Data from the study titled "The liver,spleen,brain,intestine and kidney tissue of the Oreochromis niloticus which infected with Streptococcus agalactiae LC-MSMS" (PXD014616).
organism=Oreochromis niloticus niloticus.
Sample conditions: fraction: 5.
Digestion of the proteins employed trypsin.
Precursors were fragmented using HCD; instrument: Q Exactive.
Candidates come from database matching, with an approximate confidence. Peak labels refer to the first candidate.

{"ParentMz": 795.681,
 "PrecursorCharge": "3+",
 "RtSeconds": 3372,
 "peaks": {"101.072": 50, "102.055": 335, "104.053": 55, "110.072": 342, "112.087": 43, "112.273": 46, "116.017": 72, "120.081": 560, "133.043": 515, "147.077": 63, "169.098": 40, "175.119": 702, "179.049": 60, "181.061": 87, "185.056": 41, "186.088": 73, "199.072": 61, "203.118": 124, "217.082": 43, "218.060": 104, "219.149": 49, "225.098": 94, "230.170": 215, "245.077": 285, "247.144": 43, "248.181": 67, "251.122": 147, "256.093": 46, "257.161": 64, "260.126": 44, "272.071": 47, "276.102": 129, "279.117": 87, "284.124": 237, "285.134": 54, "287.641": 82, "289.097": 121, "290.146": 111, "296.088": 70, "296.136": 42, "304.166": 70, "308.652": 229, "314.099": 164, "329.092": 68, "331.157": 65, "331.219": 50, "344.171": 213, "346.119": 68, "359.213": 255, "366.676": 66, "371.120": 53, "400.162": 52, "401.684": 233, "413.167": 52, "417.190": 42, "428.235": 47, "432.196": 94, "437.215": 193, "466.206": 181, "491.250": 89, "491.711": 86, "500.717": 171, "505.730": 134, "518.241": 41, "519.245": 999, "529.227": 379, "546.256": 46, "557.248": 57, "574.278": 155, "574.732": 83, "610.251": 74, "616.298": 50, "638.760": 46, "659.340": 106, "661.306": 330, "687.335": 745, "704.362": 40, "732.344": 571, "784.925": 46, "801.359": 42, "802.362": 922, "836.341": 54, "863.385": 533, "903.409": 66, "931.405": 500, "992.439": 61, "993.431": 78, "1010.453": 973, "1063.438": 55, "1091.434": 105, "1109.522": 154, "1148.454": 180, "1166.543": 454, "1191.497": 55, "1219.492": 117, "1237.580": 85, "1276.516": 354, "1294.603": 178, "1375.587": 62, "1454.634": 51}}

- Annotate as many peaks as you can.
  E immonium: 102.055
M immonium: 104.053
H immonium: 110.072
R-NH3 immonium: 112.087
F immonium: 120.081
C(cam) immonium: 133.043
internal PA: 169.098
y1: 175.119
internal GAG: 186.088
internal DE-CO: 217.082
internal C(+57.02)G: 218.060
internal VF-CO: 219.149
internal SH: 225.098
tag ion: 230.170
internal DE: 245.077
internal VF: 247.144
internal FM-CO: 251.122
internal FM: 279.117
internal PAD: 284.124
internal HF: 285.134
y4++: 287.641
internal C(+57.02)GA: 289.097
y2: 290.146
internal ASH: 296.136
internal GVF: 304.166
y5++: 331.157
a1: 331.219
internal C(+57.02)GAG: 346.119
b1: 359.213
y6++: 366.676
internal HFD: 400.162
internal PADE: 413.167
y7++: 432.196
y3: 437.215
a2: 491.250
y8++: 505.730
b2: 519.245
y9-H2O++: 546.256
y4-NH3: 557.248
y4: 574.278
b3: 616.298
a4: 659.340
y5: 661.306
b4: 687.335
y6: 732.344
b5: 802.362
y7: 863.385
a6: 903.409
b6: 931.405
y8-H2O: 992.439
y8-NH3: 993.431
y8: 1010.453
a7: 1063.438
b7: 1091.434
y9: 1109.522
b8: 1148.454
y10: 1166.543
a9: 1191.497
b9: 1219.492
y11: 1237.580
b10: 1276.516
y12: 1294.603
b11: 1375.587
y13: 1454.634

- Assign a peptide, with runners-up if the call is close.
  (+229.16)-EC(+57.02)PADEC(+57.02)GAGVFMASHFDR
How sure: 99%

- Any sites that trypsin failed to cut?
  No site was missed.